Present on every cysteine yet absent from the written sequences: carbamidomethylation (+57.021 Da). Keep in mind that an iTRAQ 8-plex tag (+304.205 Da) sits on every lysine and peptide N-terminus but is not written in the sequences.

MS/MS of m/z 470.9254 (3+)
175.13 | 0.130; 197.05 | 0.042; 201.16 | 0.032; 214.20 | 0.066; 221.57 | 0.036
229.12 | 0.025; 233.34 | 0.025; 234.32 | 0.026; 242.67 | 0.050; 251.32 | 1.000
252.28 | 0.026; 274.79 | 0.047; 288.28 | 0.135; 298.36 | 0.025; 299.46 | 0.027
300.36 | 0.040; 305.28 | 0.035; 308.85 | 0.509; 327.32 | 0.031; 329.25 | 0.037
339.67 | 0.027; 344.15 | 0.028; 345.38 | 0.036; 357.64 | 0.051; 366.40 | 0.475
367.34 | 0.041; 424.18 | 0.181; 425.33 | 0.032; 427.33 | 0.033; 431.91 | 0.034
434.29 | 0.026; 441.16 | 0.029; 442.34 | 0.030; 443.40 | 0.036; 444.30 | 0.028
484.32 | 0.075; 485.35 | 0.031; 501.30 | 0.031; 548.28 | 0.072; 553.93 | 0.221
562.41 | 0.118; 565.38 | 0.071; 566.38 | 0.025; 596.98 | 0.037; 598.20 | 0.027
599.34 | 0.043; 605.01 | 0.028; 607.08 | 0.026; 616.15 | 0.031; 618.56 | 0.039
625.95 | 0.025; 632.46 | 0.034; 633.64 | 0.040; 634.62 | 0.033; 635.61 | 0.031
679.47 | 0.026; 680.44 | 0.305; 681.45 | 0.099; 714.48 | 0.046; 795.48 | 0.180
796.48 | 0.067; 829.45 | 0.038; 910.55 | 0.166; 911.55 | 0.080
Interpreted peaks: y1 +R at 175.13, y2 +I at 288.28, y4 +GR at 501.30, y4++ at 251.32, y5++ +D at 308.85, y6++ +D at 366.40, y7++ +D at 424.18, b2 +FL at 565.38, b3 +D at 680.44, b4 +D at 795.48, b5 +D at 910.55, b7++ +GR at 562.41, y3-NH3 at 427.33, b2 isotope at 566.38, b3 isotope at 681.45, b4 isotope at 796.48, b5 isotope at 911.55
Potential peptides:
1. FLDDDGRIR, probability 0.99
Mods: only the fixed ones; Calculated monoisotopic mass: 1409.7570 Da; Mass error: -1.8 ppm; Share of listed intensity explained: 66%; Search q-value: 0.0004; Protein: Cytochrome P450 (Cyp2s1, D4A820); Location: 416-424; Measured neutral mass: 1409.754 Da; Order not shown by the fragments: F1-L2, G6-R7

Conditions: Organism of origin: Rattus rattus. Sample conditions: material: INS-1E insulinoma cells; strain: INS-1E. The protein sample was treated with trypsin for digestion. The fragmentation method was CID, and the measurements were made on LTQ Orbitrap Velos. The fragment scans are low resolution (about ±0.5 m/z).